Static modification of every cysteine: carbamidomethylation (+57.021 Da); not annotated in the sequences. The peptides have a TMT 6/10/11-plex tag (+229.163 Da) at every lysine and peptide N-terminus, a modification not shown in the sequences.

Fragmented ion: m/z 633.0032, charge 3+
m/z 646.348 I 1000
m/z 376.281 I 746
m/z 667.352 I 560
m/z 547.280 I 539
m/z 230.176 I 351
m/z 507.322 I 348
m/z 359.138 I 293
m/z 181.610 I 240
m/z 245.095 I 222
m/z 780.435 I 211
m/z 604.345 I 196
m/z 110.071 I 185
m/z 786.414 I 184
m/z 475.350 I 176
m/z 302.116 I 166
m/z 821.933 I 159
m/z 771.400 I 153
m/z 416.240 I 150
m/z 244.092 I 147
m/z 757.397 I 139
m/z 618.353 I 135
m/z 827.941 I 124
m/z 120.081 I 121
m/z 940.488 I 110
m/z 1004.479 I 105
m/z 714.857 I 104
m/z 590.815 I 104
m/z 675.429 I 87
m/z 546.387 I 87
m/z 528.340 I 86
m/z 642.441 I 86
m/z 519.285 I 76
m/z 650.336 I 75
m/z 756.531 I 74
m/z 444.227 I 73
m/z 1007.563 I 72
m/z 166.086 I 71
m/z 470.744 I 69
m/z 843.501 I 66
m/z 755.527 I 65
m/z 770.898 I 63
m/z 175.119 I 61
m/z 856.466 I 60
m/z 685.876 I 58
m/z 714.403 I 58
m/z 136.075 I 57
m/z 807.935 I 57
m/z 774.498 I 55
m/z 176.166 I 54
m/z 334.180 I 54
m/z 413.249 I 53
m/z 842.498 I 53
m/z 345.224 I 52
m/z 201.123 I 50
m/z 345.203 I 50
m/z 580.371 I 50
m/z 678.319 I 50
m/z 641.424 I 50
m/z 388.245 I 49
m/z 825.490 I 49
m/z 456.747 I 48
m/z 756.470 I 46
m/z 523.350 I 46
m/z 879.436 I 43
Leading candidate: DAMVPM(ox)GGLLCMK
Estimated confidence: secure, 99%
Modified residues: oxidation on M6 | Theoretical neutral mass: 1895.9747 Da | Matched intensity: 49% | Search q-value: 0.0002 | Species: Escherichia coli | Stretches of unproven order: P5-M6
Explained peaks: 376.281 = y1 | 507.322 = y2 | 667.352 = y3 | 334.180 = y3++ | 780.435 = y4 | 1007.563 = y7 | 345.203 = b1 | 416.240 = b2 | 547.280 = b3 | 646.348 = b4 | 1004.479 = b8 | 650.336 = y3-NH3 | 940.488 = b8-CH4SO | 388.245 = a2 | 519.285 = a3 | 618.353 = a4 | 245.095 = int. PM(ox)

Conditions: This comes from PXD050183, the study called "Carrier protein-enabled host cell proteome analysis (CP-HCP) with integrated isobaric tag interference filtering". The sample under study is from Escherichia coli. The sample: strain: DH5-alpha; material: cell lysate digest; medium: LB broth. The protease used was trypsin. Recorded with HCD fragmentation (instrument: Orbitrap Fusion).